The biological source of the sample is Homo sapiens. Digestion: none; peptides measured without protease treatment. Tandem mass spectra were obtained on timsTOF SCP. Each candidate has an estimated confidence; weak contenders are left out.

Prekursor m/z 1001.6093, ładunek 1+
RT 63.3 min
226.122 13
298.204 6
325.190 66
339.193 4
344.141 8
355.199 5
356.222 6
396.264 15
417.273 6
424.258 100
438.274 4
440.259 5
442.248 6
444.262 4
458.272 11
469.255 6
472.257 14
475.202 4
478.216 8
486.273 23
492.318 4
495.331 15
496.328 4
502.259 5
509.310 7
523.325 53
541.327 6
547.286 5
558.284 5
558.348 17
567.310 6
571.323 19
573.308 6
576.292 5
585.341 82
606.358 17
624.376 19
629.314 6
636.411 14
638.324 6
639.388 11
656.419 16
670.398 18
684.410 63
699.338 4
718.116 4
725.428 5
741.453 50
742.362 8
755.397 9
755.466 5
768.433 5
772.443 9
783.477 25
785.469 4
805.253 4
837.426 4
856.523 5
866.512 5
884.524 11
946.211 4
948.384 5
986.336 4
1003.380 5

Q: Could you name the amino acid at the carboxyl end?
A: V, valine.

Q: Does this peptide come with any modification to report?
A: No, nothing to report.

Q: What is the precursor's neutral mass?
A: It comes to 1000.602 Da, via (m/z − 1.00728) × 1.

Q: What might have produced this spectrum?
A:
#1 FLPQVVVTV	secure, 99%

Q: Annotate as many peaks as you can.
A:
ion	m/z
y4	417.273
y7	741.453
b4	486.273
b5	585.341
b6	684.410
b7	783.477
b8	884.524
b8-H2O	866.512
a4	458.272
a6	656.419
a8	856.523
int(PQV)	325.190
int(PQVV)	424.258
int(LPQV)	438.274
int(PQVVV)	523.325
int(PQVVVT)	624.376